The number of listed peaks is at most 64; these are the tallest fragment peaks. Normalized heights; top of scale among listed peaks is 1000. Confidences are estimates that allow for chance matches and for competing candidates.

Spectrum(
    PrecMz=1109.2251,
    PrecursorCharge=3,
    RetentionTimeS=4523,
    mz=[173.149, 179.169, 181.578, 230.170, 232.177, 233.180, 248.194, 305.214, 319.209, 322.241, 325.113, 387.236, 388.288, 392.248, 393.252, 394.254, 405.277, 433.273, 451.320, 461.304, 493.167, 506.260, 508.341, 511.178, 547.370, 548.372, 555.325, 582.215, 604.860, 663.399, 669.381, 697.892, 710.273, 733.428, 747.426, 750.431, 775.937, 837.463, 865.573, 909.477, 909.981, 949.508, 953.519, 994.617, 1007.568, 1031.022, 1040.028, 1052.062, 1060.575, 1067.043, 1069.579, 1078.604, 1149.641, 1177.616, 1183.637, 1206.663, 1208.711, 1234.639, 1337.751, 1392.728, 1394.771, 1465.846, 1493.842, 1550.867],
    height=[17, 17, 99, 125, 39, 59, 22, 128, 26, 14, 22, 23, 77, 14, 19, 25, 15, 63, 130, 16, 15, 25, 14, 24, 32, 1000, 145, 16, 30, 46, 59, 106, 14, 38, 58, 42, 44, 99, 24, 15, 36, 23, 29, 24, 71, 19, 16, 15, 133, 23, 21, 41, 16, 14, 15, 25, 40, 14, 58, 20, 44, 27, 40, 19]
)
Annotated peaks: y2 at 548.372, b4++ at 555.325, y1 at 451.320, cleaved tag at 305.214, b7++ at 697.892, y5 at 837.463, y7 at 1007.568, b1 at 433.273, b6++ at 669.381, b6 at 1337.751, b8++ at 747.426, y3 at 663.399, b7 at 1394.771, b9++ at 775.937, y4 at 750.431, y8 at 1078.604, b8 at 1493.842, b5 at 1208.711, b5++ at 604.860, a8 at 1465.846, y10 at 1206.663, b2 at 865.573, b3 at 994.617, y12 at 1392.728, b9 at 1550.867, b15-H3PO4++ at 1040.028, y9 at 1149.641, a1 at 405.277
Proposed peptide: [TMTpro]-QK[TMTpro]EDVEGVGTS[Phospho]DGEGAAGLSSDPK[TMTpro] 65% / [TMTpro]-QK[TMTpro]EDVEGVGT[Phospho]SDGEGAAGLSSDPK[TMTpro] 30%

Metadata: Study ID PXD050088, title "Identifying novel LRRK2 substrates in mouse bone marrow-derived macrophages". The sample derives from Mus musculus. Sample conditions: material: bone marrow-derived macrophages. Digested with trypsin. Spectra from Orbitrap Eclipse, fragmentation method HCD.